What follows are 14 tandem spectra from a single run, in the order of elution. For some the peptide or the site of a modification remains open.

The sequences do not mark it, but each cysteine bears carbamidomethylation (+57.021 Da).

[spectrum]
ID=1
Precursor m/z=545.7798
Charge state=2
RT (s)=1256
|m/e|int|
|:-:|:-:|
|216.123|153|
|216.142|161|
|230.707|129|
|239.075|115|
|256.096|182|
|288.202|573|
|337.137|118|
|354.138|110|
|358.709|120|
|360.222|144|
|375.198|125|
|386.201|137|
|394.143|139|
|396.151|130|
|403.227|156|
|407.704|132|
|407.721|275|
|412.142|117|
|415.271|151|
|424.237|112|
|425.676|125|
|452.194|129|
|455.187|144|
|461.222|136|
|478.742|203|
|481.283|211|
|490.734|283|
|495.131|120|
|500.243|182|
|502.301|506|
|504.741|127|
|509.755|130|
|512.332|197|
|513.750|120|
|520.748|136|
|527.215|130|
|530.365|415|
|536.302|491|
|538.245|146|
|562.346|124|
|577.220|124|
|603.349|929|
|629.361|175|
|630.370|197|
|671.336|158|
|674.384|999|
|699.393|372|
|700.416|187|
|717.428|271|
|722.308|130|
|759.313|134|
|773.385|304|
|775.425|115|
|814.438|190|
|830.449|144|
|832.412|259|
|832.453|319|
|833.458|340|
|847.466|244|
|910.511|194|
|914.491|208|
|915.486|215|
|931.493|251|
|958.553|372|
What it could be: no confident match

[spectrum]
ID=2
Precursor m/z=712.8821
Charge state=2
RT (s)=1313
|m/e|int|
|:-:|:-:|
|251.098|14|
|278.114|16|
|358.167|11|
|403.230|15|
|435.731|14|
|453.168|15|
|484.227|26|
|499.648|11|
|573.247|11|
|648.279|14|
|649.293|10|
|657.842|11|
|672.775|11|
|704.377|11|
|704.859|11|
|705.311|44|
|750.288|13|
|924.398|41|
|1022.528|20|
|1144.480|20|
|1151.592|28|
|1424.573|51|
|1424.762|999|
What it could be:
1) VLNGGPNVRDEVR [low, 55%]
Annotation:
ion	m/z
y3	403.230
y7-17^2	435.731
p-17^2	704.377
b10	1022.528
b11	1151.592
p	1424.762

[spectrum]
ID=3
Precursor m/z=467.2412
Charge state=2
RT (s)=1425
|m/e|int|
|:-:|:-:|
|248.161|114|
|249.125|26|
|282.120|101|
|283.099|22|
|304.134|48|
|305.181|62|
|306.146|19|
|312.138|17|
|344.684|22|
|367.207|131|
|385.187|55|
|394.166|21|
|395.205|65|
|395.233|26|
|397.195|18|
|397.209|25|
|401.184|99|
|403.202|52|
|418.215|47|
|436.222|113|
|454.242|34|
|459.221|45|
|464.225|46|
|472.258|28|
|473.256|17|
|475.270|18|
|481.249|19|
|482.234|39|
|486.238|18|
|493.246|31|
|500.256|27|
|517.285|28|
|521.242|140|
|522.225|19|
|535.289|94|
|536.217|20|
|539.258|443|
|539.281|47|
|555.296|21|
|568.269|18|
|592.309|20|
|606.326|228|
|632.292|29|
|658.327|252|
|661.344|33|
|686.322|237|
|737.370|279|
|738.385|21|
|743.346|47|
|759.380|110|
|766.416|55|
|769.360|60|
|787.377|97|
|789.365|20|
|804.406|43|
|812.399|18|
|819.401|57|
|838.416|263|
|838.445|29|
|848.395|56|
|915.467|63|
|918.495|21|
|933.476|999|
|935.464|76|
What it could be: none found

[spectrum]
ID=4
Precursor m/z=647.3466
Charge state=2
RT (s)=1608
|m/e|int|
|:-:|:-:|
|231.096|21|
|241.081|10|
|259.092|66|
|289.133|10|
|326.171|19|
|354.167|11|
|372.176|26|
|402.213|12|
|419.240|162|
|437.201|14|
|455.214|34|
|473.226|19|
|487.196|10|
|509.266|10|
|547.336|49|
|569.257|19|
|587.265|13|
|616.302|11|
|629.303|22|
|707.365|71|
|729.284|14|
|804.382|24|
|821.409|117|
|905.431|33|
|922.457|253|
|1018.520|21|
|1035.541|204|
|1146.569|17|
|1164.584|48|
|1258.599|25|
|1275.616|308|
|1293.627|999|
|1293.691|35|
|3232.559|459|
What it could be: unknown

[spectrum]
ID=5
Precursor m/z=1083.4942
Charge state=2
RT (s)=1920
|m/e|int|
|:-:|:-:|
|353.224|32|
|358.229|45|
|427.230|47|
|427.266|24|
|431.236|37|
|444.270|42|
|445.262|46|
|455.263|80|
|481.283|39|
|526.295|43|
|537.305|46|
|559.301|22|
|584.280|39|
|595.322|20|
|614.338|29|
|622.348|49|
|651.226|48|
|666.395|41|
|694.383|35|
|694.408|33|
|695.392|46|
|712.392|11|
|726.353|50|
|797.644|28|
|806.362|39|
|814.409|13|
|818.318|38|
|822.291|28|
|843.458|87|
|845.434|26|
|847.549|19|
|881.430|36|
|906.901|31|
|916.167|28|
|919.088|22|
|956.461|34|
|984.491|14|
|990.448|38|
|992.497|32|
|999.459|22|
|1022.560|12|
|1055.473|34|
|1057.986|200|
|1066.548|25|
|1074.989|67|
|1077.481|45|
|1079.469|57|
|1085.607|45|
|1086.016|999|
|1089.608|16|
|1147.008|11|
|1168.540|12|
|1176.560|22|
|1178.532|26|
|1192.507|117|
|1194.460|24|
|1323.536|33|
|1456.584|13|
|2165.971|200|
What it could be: unidentified

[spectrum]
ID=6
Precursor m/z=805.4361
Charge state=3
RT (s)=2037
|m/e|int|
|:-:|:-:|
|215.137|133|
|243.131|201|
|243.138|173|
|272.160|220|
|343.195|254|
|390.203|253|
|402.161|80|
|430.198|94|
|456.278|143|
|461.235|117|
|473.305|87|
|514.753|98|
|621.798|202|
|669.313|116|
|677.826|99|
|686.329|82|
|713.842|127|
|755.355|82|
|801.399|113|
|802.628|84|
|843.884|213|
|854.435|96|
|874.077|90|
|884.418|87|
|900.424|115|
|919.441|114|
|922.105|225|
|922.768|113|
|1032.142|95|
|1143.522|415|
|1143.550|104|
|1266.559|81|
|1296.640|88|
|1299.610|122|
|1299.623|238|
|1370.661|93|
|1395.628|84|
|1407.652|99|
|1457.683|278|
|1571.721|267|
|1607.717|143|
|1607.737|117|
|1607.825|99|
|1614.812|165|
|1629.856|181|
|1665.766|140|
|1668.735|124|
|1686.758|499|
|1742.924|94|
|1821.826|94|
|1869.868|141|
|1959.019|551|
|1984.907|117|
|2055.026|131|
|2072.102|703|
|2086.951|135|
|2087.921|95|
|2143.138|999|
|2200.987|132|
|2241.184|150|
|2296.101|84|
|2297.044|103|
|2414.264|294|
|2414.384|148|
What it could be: none found

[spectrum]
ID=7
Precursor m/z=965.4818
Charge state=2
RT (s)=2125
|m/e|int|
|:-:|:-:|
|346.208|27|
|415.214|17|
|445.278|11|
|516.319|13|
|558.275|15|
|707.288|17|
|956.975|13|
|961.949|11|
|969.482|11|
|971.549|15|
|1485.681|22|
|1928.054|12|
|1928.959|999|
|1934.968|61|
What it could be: no reliable match

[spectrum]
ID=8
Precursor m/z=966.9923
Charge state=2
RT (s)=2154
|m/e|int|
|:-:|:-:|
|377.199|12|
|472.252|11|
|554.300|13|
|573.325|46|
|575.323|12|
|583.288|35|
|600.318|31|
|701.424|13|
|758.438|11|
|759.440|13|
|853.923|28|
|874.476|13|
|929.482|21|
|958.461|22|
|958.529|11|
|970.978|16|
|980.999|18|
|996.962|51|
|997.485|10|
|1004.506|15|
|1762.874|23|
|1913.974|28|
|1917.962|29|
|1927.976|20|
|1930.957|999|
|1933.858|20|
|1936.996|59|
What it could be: no reliable match

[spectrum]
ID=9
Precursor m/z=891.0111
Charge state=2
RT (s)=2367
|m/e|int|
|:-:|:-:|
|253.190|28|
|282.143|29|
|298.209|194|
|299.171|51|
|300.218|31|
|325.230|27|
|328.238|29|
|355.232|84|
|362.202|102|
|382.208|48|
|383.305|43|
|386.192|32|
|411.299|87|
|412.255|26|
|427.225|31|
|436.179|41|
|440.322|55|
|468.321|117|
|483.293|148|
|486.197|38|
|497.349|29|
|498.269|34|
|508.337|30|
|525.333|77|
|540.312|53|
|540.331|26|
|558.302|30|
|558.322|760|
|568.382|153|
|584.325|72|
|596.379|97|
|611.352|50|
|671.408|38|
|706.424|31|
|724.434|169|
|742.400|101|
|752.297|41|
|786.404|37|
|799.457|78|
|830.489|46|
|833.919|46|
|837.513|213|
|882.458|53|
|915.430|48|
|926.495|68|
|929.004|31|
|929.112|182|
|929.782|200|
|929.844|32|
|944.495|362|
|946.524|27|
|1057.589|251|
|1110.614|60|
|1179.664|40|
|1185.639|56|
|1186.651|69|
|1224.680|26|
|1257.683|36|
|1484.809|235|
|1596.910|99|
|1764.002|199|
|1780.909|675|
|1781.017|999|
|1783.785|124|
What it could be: no reliable match
Part of the spectrum fits: IAIIGGAQLNGTIPVSGAK/2 at m/z 890.52, with y4 362.202, b4 411.299, b5 468.321, y6 558.322, b7 596.379, y7 671.408, b8 724.434

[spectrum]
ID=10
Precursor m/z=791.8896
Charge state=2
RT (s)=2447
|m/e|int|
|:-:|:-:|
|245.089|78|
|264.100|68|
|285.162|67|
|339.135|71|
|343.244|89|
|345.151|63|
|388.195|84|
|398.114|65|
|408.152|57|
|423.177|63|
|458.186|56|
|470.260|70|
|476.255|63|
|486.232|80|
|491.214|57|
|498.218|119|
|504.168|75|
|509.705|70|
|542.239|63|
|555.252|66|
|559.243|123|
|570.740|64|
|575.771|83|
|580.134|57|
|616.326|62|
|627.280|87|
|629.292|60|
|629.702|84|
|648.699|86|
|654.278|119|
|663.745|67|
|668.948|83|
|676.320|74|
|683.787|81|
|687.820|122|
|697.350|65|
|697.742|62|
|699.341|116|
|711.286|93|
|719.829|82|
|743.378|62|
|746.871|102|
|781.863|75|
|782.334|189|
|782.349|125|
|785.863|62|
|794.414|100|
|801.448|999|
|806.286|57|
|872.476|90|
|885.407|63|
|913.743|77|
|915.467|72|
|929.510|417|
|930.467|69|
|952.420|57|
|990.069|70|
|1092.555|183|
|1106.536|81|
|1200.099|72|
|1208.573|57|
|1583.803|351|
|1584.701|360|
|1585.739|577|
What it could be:
1) LDFDYGAPLSDTLR [low, 50%]
2) VDFEYGAPISDTLR [very low, 25%]
Annotation (top candidate):
ion	m/z
b4	491.214
b5	654.278
b6	711.286
b7	782.334
y7	801.448
y8	872.476
y9	929.510
y10	1092.555

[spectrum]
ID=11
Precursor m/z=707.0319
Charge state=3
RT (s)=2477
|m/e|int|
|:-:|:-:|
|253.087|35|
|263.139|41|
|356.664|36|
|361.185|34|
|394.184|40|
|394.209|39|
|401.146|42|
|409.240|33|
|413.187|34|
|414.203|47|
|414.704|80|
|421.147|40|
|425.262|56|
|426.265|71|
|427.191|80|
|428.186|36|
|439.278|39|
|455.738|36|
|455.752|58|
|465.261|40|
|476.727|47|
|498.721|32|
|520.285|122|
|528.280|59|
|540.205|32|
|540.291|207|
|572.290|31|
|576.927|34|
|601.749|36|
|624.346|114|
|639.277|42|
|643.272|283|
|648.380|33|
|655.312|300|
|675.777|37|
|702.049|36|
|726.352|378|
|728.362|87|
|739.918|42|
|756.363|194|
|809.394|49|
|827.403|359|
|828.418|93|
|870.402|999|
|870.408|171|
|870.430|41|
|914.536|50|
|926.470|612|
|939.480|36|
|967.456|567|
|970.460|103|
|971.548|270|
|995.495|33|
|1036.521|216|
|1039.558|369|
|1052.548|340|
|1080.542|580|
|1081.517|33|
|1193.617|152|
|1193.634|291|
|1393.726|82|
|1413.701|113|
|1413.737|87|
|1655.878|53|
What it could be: unidentified

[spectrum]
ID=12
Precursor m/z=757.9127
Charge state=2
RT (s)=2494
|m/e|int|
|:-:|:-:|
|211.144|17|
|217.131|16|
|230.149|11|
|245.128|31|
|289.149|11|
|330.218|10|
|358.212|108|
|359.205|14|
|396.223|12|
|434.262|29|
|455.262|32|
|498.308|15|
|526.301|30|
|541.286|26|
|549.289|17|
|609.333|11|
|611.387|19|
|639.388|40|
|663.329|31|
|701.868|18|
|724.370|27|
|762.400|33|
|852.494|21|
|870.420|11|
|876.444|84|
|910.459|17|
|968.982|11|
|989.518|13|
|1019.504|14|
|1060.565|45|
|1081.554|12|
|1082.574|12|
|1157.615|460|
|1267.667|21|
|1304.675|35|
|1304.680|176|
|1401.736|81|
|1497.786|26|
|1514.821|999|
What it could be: unidentified

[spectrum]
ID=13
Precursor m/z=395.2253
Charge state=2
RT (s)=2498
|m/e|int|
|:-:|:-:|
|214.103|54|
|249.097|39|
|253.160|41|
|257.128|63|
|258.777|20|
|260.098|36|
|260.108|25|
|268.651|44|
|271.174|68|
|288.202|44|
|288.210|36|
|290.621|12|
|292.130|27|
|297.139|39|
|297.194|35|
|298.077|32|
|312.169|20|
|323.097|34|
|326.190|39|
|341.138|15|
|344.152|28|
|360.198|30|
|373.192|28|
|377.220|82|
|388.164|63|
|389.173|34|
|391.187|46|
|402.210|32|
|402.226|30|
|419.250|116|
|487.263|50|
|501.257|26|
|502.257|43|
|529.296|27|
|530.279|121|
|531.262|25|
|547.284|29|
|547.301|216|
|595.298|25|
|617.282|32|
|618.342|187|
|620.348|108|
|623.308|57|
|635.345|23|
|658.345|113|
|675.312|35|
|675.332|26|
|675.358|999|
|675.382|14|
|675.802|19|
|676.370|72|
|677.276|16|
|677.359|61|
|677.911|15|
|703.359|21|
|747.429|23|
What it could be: no reliable match

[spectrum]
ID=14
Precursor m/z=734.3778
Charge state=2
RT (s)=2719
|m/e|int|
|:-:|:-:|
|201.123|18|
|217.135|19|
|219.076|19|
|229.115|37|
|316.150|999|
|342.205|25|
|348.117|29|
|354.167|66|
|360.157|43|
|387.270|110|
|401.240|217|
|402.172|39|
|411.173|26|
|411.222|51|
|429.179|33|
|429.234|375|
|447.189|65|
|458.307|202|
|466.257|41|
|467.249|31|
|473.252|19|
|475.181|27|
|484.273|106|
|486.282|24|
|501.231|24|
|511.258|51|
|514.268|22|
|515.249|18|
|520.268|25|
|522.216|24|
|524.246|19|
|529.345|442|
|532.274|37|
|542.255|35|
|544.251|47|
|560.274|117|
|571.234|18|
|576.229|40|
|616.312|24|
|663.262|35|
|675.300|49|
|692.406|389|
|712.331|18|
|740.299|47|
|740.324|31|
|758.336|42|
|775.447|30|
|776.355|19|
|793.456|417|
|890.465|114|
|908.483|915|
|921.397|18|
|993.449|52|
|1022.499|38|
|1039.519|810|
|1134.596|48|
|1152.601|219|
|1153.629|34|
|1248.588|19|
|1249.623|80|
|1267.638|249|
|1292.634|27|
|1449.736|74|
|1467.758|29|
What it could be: no confident match

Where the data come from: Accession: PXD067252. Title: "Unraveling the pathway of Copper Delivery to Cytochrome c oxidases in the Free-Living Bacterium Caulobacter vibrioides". Species: Caulobacter vibrioides NA1000. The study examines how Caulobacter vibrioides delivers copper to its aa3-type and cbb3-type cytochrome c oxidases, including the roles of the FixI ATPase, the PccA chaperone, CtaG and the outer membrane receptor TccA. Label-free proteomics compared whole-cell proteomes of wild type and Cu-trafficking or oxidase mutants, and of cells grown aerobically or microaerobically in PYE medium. Recorded for this sample: strain: NA1000; material: whole cells. Enzymatic digestion was performed using trypsin. Data acquired on timsTOF Pro.